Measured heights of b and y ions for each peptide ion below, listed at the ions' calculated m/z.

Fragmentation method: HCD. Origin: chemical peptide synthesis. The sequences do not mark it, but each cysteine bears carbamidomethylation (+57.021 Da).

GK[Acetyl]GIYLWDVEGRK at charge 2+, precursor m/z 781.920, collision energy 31
147.113 = 4 <y(1)>
228.134 = 41 <b(2)>
285.156 = 69 <b(3)>
360.235 = 15 <y(3)>
398.240 = 10 <b(4)>
489.278 = 11 <y(4)>
501.772 = 2 <y(8)²⁺>
561.303 = 9 <b(5)>
583.304 = 7 <y(9)²⁺>
588.346 = 26 <y(5)>
639.846 = 4 <y(10)²⁺>
668.356 = 13 <y(11)²⁺>
674.387 = 4 <b(6)>
703.373 = 26 <y(6)>
753.409 = 4 <y(12)²⁺>
889.453 = 67 <y(7)>
1002.537 = 51 <y(8)>
1165.600 = 100 <y(9)>
1278.684 = 12 <y(10)>
1335.706 = 53 <y(11)>

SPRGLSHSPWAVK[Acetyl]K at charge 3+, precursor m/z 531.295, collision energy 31
147.113 = 13 <y(1)>
317.218 = 35 <y(2)>
337.205 = 5 <y(5)²⁺>
368.198 = 68 <b(7)²⁺>
385.732 = 86 <y(6)²⁺>
398.215 = 6 <b(4)>
411.714 = 100 <b(8)²⁺>
416.287 = 14 <y(3)>
429.248 = 11 <y(7)²⁺>
460.241 = 9 <b(9)²⁺>
487.324 = 35 <y(4)>
511.299 = 5 <b(5)>
553.281 = 13 <b(10)²⁺>
588.799 = 27 <b(11)²⁺>
598.331 = 28 <b(6)>
638.333 = 19 <b(12)²⁺>
673.403 = 36 <y(5)>
723.386 = 9 <b(13)²⁺>
735.390 = 24 <b(7)>
770.456 = 98 <y(6)>
822.422 = 40 <b(8)>
857.488 = 22 <y(7)>

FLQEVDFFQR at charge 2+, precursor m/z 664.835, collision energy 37
175.119 = 34 <y(1)>
261.160 = 20 <b(2)>
303.178 = 14 <y(2)>
389.218 = 10 <b(3)>
450.246 = 24 <y(3)>
518.261 = 3 <b(4)>
597.314 = 100 <y(4)>
712.341 = 60 <y(5)>
811.410 = 50 <y(6)>
940.452 = 58 <y(7)>
1068.511 = 40 <y(8)>
1181.595 = 3 <y(9)>

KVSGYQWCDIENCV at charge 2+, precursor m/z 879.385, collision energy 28
228.171 = 10 <b(2)>
278.117 = 100 <y(2)>
315.203 = 8 <b(3)>
392.160 = 48 <y(3)>
521.202 = 16 <y(4)>
535.287 = 28 <b(5)>
562.745 = 11 <b(9)²⁺>
619.287 = 11 <b(10)²⁺>
634.286 = 6 <y(5)>
663.346 = 45 <b(6)>
683.808 = 14 <b(11)²⁺>
740.830 = 16 <b(12)²⁺>
820.845 = 52 <b(13)²⁺>
849.425 = 35 <b(7)>
909.344 = 6 <y(7)>
1009.456 = 25 <b(8)>
1095.423 = 7 <y(8)>
1124.483 = 37 <b(9)>
1237.567 = 48 <b(10)>
1366.610 = 36 <b(11)>
1480.653 = 15 <b(12)>

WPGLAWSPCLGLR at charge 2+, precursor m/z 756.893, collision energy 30
175.119 = 8 <y(1)>
284.139 = 11 <b(2)>
341.161 = 19 <b(3)>
345.224 = 7 <y(3)>
358.200 = 3 <y(6)²⁺>
454.245 = 11 <b(4)>
458.309 = 3 <y(4)>
525.282 = 23 <b(5)>
618.339 = 3 <y(5)>
663.853 = 70 <y(12)²⁺>
711.361 = 7 <b(6)>
715.392 = 76 <y(6)>
798.393 = 4 <b(7)>
802.424 = 100 <y(7)>
988.503 = 82 <y(8)>
1059.540 = 71 <y(9)>
1172.625 = 15 <y(10)>
1229.646 = 40 <y(11)>
1326.699 = 22 <y(12)>

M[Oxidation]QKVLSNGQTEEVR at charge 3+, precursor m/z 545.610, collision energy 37
175.119 = 33 <y(1)>
274.187 = 35 <y(2)>
276.101 = 15 <b(2)>
317.164 = 3 <y(5)²⁺>
352.194 = 1 <b(6)²⁺>
403.230 = 39 <y(3)>
404.196 = 6 <b(3)>
437.726 = 8 <b(8)²⁺>
503.265 = 22 <b(4)>
532.273 = 52 <y(4)>
616.349 = 11 <b(5)>
633.320 = 100 <y(5)>
680.365 = 1 <y(12)²⁺>
703.381 = 7 <b(6)>
761.379 = 12 <y(6)>
817.424 = 2 <b(7)>
818.400 = 19 <y(7)>
874.445 = 4 <b(8)>
932.443 = 5 <y(8)>
1019.475 = 4 <y(9)>

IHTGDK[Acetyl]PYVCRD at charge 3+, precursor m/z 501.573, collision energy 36
251.150 = 63 <b(2)>
275.126 = 2 <y(4)²⁺>
290.146 = 5 <y(2)>
347.680 = 8 <b(6)²⁺>
352.198 = 15 <b(3)>
405.184 = 16 <y(6)²⁺>
409.219 = 2 <b(4)>
450.177 = 56 <y(3)>
524.246 = 17 <b(5)>
549.245 = 100 <y(4)>
694.352 = 61 <b(6)>
712.308 = 70 <y(5)>
809.361 = 90 <y(6)>
954.468 = 4 <b(8)>

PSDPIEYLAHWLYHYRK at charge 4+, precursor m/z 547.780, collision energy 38
147.113 = 10 <y(1)>
185.092 = 39 <b(2)>
300.119 = 67 <b(3)>
303.214 = 26 <y(2)>
397.172 = 31 <b(4)>
466.277 = 29 <y(3)>
510.256 = 26 <b(5)>
533.285 = 27 <y(7)²⁺>
601.815 = 33 <y(8)²⁺>
603.336 = 43 <y(4)>
637.333 = 50 <y(9)²⁺>
639.298 = 34 <b(6)>
693.875 = 23 <y(10)²⁺>
766.399 = 67 <y(5)>
775.407 = 46 <y(11)²⁺>
839.928 = 26 <y(12)²⁺>
879.484 = 81 <y(6)>
896.470 = 34 <y(13)²⁺>
1065.563 = 100 <y(7)>

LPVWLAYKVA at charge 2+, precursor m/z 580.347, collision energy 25
189.123 = 37 <y(2)>
211.144 = 36 <b(2)>
310.213 = 35 <b(3)>
317.218 = 15 <y(3)>
480.282 = 17 <y(4)>
486.289 = 18 <b(8)²⁺>
496.292 = 38 <b(4)>
523.805 = 100 <y(9)²⁺>
535.823 = 91 <b(9)²⁺>
551.319 = 32 <y(5)>
609.376 = 20 <b(5)>
664.403 = 42 <y(6)>
680.413 = 21 <b(6)>
843.476 = 45 <b(7)>
850.482 = 66 <y(7)>
949.551 = 35 <y(8)>
971.571 = 48 <b(8)>
1046.603 = 18 <y(9)>

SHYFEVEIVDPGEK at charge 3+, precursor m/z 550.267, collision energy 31
147.113 = 1 <y(1)>
225.098 = 13 <b(2)>
276.155 = 2 <y(2)>
322.666 = 2 <y(6)²⁺>
332.640 = 2 <b(5)²⁺>
333.177 = 4 <y(3)>
379.208 = 2 <y(7)²⁺>
388.162 = 18 <b(3)>
430.230 = 100 <y(4)>
446.695 = 1 <b(7)²⁺>
535.230 = 10 <b(4)>
545.257 = 17 <y(5)>
644.325 = 28 <y(6)>
664.273 = 39 <b(5)>
757.409 = 21 <y(7)>
763.341 = 23 <b(6)>
886.452 = 11 <y(8)>
892.384 = 28 <b(7)>
1005.468 = 4 <b(8)>

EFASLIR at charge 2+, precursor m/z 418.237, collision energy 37
175.119 = 79 <y(1)>
277.118 = 5 <b(2)>
288.203 = 41 <y(2)>
401.287 = 42 <y(3)>
488.319 = 98 <y(4)>
559.356 = 100 <y(5)>
706.425 = 6 <y(6)>

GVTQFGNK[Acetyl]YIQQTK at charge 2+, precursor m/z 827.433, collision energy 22
147.113 = 10 <y(1)>
157.097 = 8 <b(2)>
248.160 = 22 <y(2)>
258.145 = 9 <b(3)>
376.219 = 29 <y(3)>
386.203 = 13 <b(4)>
504.278 = 55 <y(4)>
533.272 = 29 <b(5)>
590.293 = 6 <b(6)>
617.362 = 27 <y(5)>
634.835 = 12 <y(10)²⁺>
698.865 = 35 <y(11)²⁺>
704.336 = 5 <b(7)>
749.388 = 80 <y(12)²⁺>
754.381 = 1 <b(13)²⁺>
780.425 = 40 <y(6)>
874.442 = 14 <b(8)>
950.531 = 17 <y(7)>
1037.505 = 10 <b(9)>
1064.573 = 19 <y(8)>
1121.595 = 100 <y(9)>
1150.589 = 25 <b(10)>
1268.663 = 69 <y(10)>
1278.648 = 15 <b(11)>
1396.722 = 8 <y(11)>
1406.706 = 8 <b(12)>
1497.770 = 2 <y(12)>
1507.754 = 7 <b(13)>

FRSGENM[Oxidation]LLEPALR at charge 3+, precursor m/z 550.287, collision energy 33
175.119 = 13 <y(1)>
228.650 = 11 <y(4)²⁺>
288.203 = 3 <y(2)>
304.177 = 3 <b(2)>
346.162 = 7 <b(6)²⁺>
359.240 = 6 <y(3)>
419.679 = 39 <b(7)²⁺>
456.293 = 100 <y(4)>
476.221 = 4 <b(8)²⁺>
577.273 = 7 <b(5)>
585.336 = 51 <y(5)>
691.316 = 29 <b(6)>
698.420 = 50 <y(6)>
811.504 = 13 <y(7)>
838.351 = 23 <b(7)>
951.435 = 11 <b(8)>
1064.519 = 1 <b(9)>